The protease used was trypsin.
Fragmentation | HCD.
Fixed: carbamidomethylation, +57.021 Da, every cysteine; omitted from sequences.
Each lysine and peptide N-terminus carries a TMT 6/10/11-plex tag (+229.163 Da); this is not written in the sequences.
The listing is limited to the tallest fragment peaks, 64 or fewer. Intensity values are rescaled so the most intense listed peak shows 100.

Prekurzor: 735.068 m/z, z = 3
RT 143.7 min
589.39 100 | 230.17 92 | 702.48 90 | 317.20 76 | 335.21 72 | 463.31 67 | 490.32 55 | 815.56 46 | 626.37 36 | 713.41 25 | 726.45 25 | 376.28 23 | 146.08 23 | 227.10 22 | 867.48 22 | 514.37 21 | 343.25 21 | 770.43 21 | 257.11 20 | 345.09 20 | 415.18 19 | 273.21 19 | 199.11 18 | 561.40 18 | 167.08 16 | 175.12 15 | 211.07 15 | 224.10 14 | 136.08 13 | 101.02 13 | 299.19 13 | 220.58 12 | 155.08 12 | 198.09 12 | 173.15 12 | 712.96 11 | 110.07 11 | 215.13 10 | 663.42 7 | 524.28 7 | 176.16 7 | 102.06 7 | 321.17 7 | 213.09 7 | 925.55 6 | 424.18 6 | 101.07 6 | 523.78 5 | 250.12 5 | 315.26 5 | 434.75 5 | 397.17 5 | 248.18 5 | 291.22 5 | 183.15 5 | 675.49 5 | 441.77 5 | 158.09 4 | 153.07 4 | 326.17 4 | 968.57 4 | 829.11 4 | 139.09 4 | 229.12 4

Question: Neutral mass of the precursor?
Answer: 2202.182 Da, found by subtracting 1.00728 from the m/z and multiplying the difference by 3.

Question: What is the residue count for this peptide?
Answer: 15 residues.

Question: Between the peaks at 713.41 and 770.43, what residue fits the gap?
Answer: It works out to 57.02, which fits glycine (G) (residue mass 57.02).

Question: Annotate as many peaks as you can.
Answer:
b3: 589.39
cleaved tag: 230.17
b4: 702.48
y2: 463.31
b2: 490.32
b5: 815.56
y3: 626.37
y4: 713.41
y1: 376.28
int(PE): 227.10
y6: 867.48
b1: 343.25
y5: 770.43
int(PE-CO): 199.11
a3: 561.40
imm(Y): 136.08
int(PG): 155.08
imm(E): 102.06
imm(Q): 101.07
a1: 315.26

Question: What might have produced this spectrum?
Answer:
  LFVLLPEQS[Phospho]PGSYSK	0.99